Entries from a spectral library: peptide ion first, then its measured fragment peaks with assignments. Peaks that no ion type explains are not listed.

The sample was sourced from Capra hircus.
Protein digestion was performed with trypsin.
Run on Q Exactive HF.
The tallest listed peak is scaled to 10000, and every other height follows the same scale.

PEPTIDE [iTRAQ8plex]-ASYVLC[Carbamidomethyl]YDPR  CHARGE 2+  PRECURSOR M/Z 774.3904
MZ:112.087 y:270 label:imm R-NH3; MZ:136.076 y:289 label:imm Y; MZ:158.093 y:366 label:y1-NH3; MZ:175.119 y:2449 label:y1;
MZ:254.162 y:314 label:y2-H2O; MZ:255.145 y:1132 label:y2-NH3; MZ:272.172 y:10000 label:y2; MZ:305.209 y:296 label:tag ion;
MZ:348.249 y:114 label:a1; MZ:376.245 y:1161 label:b1; MZ:445.266 y:336 label:b2-H2O; MZ:463.278 y:523 label:b2;
MZ:598.345 y:398 label:a3; MZ:608.333 y:252 label:b3-H2O; MZ:626.344 y:858 label:b3; MZ:697.416 y:134 label:a4;
MZ:725.410 y:803 label:b4; MZ:838.491 y:339 label:b5; MZ:1276.611 y:163 label:b8
Probability: 99%

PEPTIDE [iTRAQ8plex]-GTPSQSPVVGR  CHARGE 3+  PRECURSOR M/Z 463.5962
MZ:101.071 y:4082 label:imm Q; MZ:112.087 y:1083 label:imm R-NH3; MZ:157.097 y:3141 label:int(VG); MZ:158.092 y:1653 label:y1-NH3;
MZ:167.081 y:1469 label:int(PS-H2O); MZ:169.134 y:4595 label:int(PV-CO); MZ:175.119 y:3531 label:y1; MZ:185.092 y:1854 label:int(PS);
MZ:188.102 y:376 label:int(SQ-CO); MZ:197.128 y:3498 label:int(PV); MZ:198.087 y:932 label:int(SQ-H2O); MZ:215.115 y:1460 label:y2-NH3;
MZ:216.098 y:890 label:int(SQ); MZ:232.140 y:2223 label:y2; MZ:264.168 y:1961 label:y5++; MZ:284.159 y:1268 label:int(SPV);
MZ:285.119 y:307 label:int(SQS-H2O); MZ:295.141 y:925 label:int(PSQ-H2O); MZ:296.196 y:923 label:int(PVV); MZ:303.130 y:375 label:int(SQS);
MZ:313.149 y:653 label:int(PSQ); MZ:314.184 y:2147 label:y3-NH3; MZ:331.209 y:4269 label:y3; MZ:400.180 y:279 label:int(PSQS);
MZ:413.254 y:310 label:y4-NH3; MZ:430.278 y:3609 label:y4; MZ:445.266 y:7187 label:b2-H2O; MZ:510.305 y:689 label:y5-NH3;
MZ:527.330 y:10000 label:y5; MZ:596.353 y:452 label:y6-H2O; MZ:614.362 y:5676 label:y6; MZ:725.394 y:1564 label:y7-NH3;
MZ:742.421 y:1574 label:y7; MZ:811.440 y:833 label:y8-H2O; MZ:812.427 y:781 label:y8-NH3; MZ:829.449 y:2236 label:y8
Probability: 99%

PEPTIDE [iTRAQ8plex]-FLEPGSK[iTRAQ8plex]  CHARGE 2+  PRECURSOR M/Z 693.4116
MZ:242.112 y:511 label:int(PGS); MZ:305.208 y:2886 label:tag ion; MZ:346.713 y:243 label:y4++; MZ:424.282 y:2980 label:a1;
MZ:451.318 y:2304 label:y1; MZ:452.277 y:10000 label:b1; MZ:537.367 y:1465 label:a2; MZ:538.346 y:1119 label:y2;
MZ:565.361 y:4339 label:b2; MZ:578.340 y:1629 label:y3-NH3; MZ:595.366 y:1168 label:y3; MZ:666.409 y:1561 label:a3;
MZ:674.402 y:321 label:y4-H2O; MZ:803.450 y:1196 label:y5-H2O; MZ:821.462 y:834 label:y5; MZ:848.470 y:448 label:b5;
MZ:934.546 y:883 label:y6; MZ:935.515 y:289 label:b6
Probability: 99%

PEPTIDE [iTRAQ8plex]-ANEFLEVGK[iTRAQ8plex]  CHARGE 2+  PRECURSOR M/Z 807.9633
MZ:102.055 y:837 label:imm E; MZ:157.097 y:942 label:int(VG); MZ:348.252 y:1070 label:a1; MZ:376.245 y:10000 label:b1;
MZ:391.162 y:1093 label:int(NEF); MZ:451.314 y:3777 label:y1; MZ:490.288 y:5288 label:b2; MZ:508.336 y:6219 label:y2;
MZ:591.338 y:3394 label:a3; MZ:607.405 y:3826 label:y3; MZ:619.332 y:9195 label:b3; MZ:718.433 y:1121 label:y4-H2O;
MZ:736.445 y:1558 label:y4; MZ:738.402 y:4045 label:a4; MZ:766.399 y:8887 label:b4; MZ:849.532 y:1575 label:y5;
MZ:851.486 y:1620 label:a5; MZ:862.454 y:631 label:b5-NH3; MZ:879.484 y:5430 label:b5; MZ:980.531 y:1487 label:a6;
MZ:991.497 y:569 label:b6-NH3; MZ:996.602 y:1299 label:y6; MZ:1008.526 y:8485 label:b6; MZ:1090.556 y:467 label:b7-NH3;
MZ:1107.605 y:2449 label:b7; MZ:1164.615 y:1093 label:b8; MZ:1239.695 y:898 label:y8
Probability: 99%